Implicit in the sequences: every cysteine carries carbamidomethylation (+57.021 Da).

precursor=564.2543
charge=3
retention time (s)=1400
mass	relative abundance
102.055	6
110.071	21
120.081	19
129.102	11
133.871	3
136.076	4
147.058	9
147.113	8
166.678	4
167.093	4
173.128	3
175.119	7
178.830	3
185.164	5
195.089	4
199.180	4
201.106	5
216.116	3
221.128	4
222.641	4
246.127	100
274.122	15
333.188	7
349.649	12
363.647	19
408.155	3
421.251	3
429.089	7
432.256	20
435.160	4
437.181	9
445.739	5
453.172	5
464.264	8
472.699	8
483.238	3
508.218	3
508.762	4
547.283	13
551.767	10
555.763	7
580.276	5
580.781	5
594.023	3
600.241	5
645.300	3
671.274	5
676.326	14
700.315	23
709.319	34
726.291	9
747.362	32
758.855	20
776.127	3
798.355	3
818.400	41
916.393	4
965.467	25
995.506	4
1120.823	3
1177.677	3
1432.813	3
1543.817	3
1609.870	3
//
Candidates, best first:
- [+43.0058]-MVEEGHFAAEDVASR (99%)
Mods: carbamylation on the N-terminus; Formula: C70H107N21O26S; Monoisotopic mass: 1689.7417 Da; Mass error: -0.4 ppm; Bond coverage: 12 of 14; From protein: Spectrin alpha chain, erythrocytic 1 (SPTA1, P02549); Taxon: Homo sapiens; Precursor neutral mass: 1689.741 Da; Residues the ladder does not order: A13-S14
Interpreted peaks: 175.119 [y1], 333.188 [y3], 432.256 [y4], 547.283 [y5], 676.326 [y6], 747.362 [y7], 818.400 [y8], 965.467 [y9], 483.238 [y9++], 551.767 [y10++], 580.276 [y11++], 709.319 [y13++], 758.855 [y14++], 274.122 [b2], 726.291 [b6], 363.647 [b6++], 437.181 [b7++], 472.699 [b8++], 508.218 [b9++], 700.315 [y13-H2O++], 147.058 [a1], 246.127 [a2], 167.093 [internal GH-CO], 195.089 [internal GH], 453.172 [internal EEGH], 102.055 [imm E], 110.071 [imm H], 120.081 [imm F], 580.781 [y11++ M+1]

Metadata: The analysed material came from Homo sapiens. Recorded for this sample: clinical group: histologically normal; time: fetal; material: liver; extract: SDS-PAGE gel protein fractionation; method: gel fractionation, LTQ Orbitrap Velos; fraction: 04. The protease here was trypsin. For these spectra the fragmentation method was HCD.